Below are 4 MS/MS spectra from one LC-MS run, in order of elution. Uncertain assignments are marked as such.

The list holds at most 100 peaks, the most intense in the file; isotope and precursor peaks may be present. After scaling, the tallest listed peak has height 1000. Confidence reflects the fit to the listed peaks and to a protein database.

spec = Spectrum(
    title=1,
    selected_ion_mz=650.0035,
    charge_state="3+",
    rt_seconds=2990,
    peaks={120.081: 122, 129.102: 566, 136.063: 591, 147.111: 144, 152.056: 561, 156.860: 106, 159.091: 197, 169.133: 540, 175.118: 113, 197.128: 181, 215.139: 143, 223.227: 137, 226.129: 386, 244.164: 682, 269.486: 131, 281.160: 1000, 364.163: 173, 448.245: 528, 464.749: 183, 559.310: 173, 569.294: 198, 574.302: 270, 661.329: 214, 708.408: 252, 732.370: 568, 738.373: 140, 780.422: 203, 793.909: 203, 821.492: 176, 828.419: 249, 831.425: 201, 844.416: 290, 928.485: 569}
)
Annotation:
* 147.111 = y1 +K
* 364.163 = y3 +C[Carbamidomethyl]G
* 574.302 = y5 +PI
* 661.329 = y6 +S
* 732.370 = y7 +A
* 831.425 = y8 +V
* 928.485 = y9 +P
* 464.749 = y9^2
* 129.102 = y1-18
* 708.408 = b8-98
* 821.492 = b9-98
Possible identities:
1. KGLAS[Phospho]PTAITPVASPIC[Carbamidomethyl]GK - 85%
2. KGLASPT[Phospho]AITPVASPIC[Carbamidomethyl]GK - 10%
These differ only in where the modification sits.
Modified residues: phosphorylation on S5 and carbamidomethylation on C17 | Chemical formula: C82H143N22O28PS | Error: -0.7 ppm | Matched intensity: 33% | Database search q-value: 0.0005 | Protein: Supervillin (SVIL, O95425)

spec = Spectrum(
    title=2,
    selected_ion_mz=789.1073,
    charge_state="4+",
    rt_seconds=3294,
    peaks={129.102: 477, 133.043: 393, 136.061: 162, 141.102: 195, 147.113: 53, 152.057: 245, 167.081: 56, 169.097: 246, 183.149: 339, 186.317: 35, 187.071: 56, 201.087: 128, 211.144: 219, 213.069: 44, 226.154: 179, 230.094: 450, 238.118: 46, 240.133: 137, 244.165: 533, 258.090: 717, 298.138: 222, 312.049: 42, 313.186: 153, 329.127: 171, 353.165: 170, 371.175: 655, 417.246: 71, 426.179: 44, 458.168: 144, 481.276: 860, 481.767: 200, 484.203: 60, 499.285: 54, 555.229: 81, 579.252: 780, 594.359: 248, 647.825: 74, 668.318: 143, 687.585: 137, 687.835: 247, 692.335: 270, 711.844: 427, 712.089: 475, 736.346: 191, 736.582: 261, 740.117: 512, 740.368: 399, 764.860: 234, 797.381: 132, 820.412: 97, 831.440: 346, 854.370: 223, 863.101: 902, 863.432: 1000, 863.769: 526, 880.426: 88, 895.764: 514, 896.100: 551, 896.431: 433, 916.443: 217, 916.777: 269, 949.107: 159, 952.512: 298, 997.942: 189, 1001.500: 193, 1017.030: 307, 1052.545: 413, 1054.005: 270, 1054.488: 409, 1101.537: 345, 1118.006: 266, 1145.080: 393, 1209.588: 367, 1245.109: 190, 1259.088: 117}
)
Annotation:
* 147.113 = y1 +K
* 244.165 = y2 +P
* 579.252 = y5 +PAS[Phospho]
* 692.335 = y6 +L
* 211.144 = b2 +LP
* 371.175 = b3 +C[Carbamidomethyl]
* 854.370 = b8
* 129.102 = y1-18
* 226.154 = y2-18
* 313.186 = y3-98
* 481.276 = y5-98
* 594.359 = y6-98
* 880.426 = y15-98^2
* 1001.500 = y17-98^2
* 1101.537 = y19-98^2
* 1259.088 = y22-98^2
* 353.165 = b3-18
* 183.149 = a2
* 298.138 = int(PAE)
* 329.127 = int(C[Carbamidomethyl]PA)
* 426.179 = int(PC[Carbamidomethyl]PA)
* 458.168 = int(C[Carbamidomethyl]PAE)
* 484.203 = int(PAEGE)
* 133.043 = Imm-C(cam)
Possible identities:
1. LPC[Carbamidomethyl]PAEGEAELELRVS[Phospho]EDEEKLPAS[Phospho]PK - 99%
Modified residues: carbamidomethylation on C3, phosphorylation on S16 and phosphorylation on S25 | Chemical formula: C128H211N33O53P2S | Error: -0.8 ppm | Matched intensity: 33% | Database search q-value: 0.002 | Protein: [F-actin]-monooxygenase MICAL3 (MICAL3, Q7RTP6)

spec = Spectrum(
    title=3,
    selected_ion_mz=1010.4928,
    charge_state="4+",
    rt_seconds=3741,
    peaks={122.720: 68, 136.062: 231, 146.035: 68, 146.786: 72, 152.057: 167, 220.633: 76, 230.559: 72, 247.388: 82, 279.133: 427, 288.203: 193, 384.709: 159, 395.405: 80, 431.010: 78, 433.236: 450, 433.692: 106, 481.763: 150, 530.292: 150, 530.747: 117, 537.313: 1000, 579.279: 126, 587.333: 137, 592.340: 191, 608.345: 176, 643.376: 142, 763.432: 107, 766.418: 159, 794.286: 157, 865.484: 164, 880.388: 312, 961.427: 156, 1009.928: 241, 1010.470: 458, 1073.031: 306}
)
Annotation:
* 220.633 = y4^2
* 537.313 = y5 +P
* 608.345 = y6 +A
* 766.418 = y8 +SA
* 865.484 = y9 +V
* 1073.031 = y21^2
* 433.692 = b8^2
* 530.747 = b10^2 +PP
* 579.279 = b11^2 +P
* 384.709 = b8-98^2
* 433.236 = b9-98^2
* 481.763 = b10-98^2
* 530.292 = b11-98^2
* 643.376 = b13-98^2
Possible identities:
1. GS[Phospho]PPRPPPPPPLLGTVSS[Phospho]PSSSPTHLWTGEVSAAPPPAR - 50%
2. GS[Phospho]PPRPPPPPPLLGTVS[Phospho]SPSSSPTHLWTGEVSAAPPPAR - 10%
3. GS[Phospho]PPRPPPPPPLLGTVSSPSSS[Phospho]PTHLWTGEVSAAPPPAR - 10%
4. GS[Phospho]PPRPPPPPPLLGT[Phospho]VSSPSSSPTHLWTGEVSAAPPPAR - 5%
These differ only in where the modification sits.

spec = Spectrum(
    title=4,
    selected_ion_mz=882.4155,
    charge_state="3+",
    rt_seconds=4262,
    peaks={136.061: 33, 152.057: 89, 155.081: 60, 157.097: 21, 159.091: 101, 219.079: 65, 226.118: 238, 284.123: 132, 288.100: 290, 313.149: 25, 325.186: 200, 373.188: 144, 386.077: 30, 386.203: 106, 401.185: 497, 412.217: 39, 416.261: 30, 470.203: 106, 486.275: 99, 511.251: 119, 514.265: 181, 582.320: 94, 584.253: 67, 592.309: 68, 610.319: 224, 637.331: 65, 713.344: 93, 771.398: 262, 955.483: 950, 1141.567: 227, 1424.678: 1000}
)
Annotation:
* 416.261 = y4
* 771.398 = y7 +PEE
* 386.203 = y7^2
* 955.483 = y9 +PS
* 1141.567 = y10 +W
* 1424.678 = y13 +PGE
* 219.079 = b2 +SM
* 386.077 = b3 +S[Phospho]
* 288.100 = b3-98
* 401.185 = b4-98
* 514.265 = b5-98
* 155.081 = int(PG)
* 226.118 = int(PQ)
* 284.123 = int(PGE)
* 313.149 = int(SPQ)
* 325.186 = int(PQV)
* 412.217 = int(SPQV)
* 470.203 = int(PGEW)
* 511.251 = int(PTSPQ)
* 610.319 = int(PTSPQV)
* 159.091 = Imm-W
Possible identities:
1. SMS[Phospho]LIPTSPQVPGEWPSPEELGAR - 80%
2. S[Phospho]MSLIPTSPQVPGEWPSPEELGAR - 5%
These differ only in where the modification sits.
Protein: Protein Smaug homolog 2 (SAMD4B, Q5PRF9)

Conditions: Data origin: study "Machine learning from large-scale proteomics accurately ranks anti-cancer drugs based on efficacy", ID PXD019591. Taxonomy: Homo sapiens. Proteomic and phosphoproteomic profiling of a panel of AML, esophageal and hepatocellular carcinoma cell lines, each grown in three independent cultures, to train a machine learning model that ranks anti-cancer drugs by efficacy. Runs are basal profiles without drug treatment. Conditions of this sample: material: cancer cell line. Protein digestion was performed with trypsin. Spectra from Q Exactive Plus.